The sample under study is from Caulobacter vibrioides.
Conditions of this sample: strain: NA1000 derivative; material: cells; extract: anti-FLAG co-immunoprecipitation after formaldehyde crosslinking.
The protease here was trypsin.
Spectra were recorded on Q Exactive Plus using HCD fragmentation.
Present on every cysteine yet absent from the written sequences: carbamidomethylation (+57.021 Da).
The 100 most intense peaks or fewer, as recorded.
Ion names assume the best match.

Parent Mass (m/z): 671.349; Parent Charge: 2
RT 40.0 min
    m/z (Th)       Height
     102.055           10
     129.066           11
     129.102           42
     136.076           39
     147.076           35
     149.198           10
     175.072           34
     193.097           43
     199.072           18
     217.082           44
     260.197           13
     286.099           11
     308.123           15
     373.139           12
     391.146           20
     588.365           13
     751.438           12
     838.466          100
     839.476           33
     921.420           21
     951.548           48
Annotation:
102.06  imm. E
129.10  y1-H2O
136.08  imm. Y
147.08  a2
175.07  b2
199.07  int. SE-H2O
217.08  int. SE
260.20  y2
373.14  b4-H2O
391.15  b4
588.37  y5
751.44  y6
838.47  y7
839.48  y7+i
951.55  y8
Candidates, best first:
1. SSSEISYSQLLK 0.99
PTMs: none
Elemental formula: C58H96N14O22
Monoisotopic mass: 1340.6824 Da
Intensity explained: 81%
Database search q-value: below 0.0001
Order not shown by the fragments: S3-E4, S8-L10, L11-K12